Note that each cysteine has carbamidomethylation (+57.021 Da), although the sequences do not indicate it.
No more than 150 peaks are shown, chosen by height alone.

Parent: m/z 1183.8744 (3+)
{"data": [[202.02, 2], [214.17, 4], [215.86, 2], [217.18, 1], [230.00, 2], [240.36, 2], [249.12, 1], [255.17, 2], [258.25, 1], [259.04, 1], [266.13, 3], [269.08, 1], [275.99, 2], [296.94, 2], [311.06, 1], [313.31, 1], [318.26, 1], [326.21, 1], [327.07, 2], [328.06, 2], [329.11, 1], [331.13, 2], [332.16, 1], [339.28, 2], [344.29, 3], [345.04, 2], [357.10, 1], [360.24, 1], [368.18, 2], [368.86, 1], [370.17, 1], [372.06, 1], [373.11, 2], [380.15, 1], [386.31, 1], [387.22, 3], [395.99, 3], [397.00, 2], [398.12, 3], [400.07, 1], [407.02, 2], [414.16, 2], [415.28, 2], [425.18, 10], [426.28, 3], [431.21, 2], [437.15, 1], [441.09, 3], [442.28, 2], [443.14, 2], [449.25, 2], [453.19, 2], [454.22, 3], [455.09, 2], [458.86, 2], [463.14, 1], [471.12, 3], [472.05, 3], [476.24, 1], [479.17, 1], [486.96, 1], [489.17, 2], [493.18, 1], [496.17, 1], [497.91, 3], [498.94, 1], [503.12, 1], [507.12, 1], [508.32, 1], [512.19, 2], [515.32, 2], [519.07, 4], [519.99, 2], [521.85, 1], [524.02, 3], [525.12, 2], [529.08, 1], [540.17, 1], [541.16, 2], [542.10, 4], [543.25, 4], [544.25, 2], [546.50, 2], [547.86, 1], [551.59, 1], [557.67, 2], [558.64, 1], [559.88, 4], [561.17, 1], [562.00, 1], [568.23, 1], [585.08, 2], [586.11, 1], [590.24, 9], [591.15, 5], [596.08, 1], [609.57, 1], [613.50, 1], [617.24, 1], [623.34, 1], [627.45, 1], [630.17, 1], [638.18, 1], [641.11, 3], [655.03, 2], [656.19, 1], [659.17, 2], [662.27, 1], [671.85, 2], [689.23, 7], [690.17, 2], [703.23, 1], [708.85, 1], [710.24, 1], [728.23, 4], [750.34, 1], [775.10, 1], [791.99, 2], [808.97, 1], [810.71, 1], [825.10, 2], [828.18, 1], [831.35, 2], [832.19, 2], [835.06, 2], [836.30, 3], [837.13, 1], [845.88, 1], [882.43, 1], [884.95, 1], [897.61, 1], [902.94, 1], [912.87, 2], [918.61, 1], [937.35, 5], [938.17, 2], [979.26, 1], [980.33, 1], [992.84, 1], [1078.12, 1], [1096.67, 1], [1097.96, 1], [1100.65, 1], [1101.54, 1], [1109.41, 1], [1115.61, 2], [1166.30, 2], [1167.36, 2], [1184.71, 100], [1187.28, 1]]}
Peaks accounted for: 425.18 -> y3, 540.17 -> y4, 703.23 -> y5, 831.35 -> y7, 217.18 -> b2, 331.13 -> b4, 489.17 -> b6, 728.23 -> b9-H2O, 426.28 -> y3+i
Top hit: TDGGTGAVSVPIQHASTFHQSSFEEFGAYDYSR isolated at M+1 (25%) or TDGGTGAVSVPIQHASTFHQ[Deamidated]SSFEEFGAYDYSR (10%)

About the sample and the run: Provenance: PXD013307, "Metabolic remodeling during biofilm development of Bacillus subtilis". The biological source of the sample is Bacillus subtilis subsp. subtilis NCIB 3610 = ATCC 6051 = DSM 10. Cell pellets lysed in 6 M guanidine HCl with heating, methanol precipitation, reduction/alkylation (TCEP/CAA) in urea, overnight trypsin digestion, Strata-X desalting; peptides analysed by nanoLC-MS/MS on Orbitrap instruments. The protease used was trypsin. MS2 fragmentation method: HCD. Fragment tolerance: 0.5 m/z.